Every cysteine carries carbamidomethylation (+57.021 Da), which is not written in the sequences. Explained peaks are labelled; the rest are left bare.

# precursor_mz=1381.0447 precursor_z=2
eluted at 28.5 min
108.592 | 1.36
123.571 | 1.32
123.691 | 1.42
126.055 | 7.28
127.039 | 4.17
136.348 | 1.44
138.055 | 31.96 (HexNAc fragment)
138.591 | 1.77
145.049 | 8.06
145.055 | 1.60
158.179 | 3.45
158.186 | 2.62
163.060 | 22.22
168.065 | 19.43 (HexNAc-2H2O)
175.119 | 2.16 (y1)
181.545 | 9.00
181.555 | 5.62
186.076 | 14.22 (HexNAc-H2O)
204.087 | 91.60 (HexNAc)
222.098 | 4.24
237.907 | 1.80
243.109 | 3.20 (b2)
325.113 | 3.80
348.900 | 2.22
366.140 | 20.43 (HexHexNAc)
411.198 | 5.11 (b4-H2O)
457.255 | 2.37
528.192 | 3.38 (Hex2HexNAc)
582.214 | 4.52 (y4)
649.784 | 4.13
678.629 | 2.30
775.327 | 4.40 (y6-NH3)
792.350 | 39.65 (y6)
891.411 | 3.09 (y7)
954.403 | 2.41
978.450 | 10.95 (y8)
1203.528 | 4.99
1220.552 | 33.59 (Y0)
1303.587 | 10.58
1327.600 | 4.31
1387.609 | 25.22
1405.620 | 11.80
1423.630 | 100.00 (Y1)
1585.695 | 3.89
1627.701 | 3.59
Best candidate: N[Glycan:HexNAc2Hex7]QSVPLSCCR (high)
Mods: an N-glycan of composition HexNAc2Hex7 on N1; Monoisotopic mass: 2760.0723 Da; Mass error: +0.9 ppm; Protein: Tetraspanin-3 (TSPAN3, O60637); Position in protein: 167-176; Measured neutral mass: 2760.075 Da; Residues whose order the peaks leave open: N1-Q2, P5-L6, S7-C9

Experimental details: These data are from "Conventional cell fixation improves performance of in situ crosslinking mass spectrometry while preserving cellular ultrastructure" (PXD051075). Organisms in this study: Escherichia coli and Homo sapiens. Recorded for this sample: strain: A549; material: cells; treatment: 4% formaldehyde fixation; dose: 1 mM labeling reagent; time: 30 min labeling; medium: Ham's F-12K with 10% FBS. The peptides come from proteins digested with trypsin. Setup: Orbitrap Eclipse, HCD.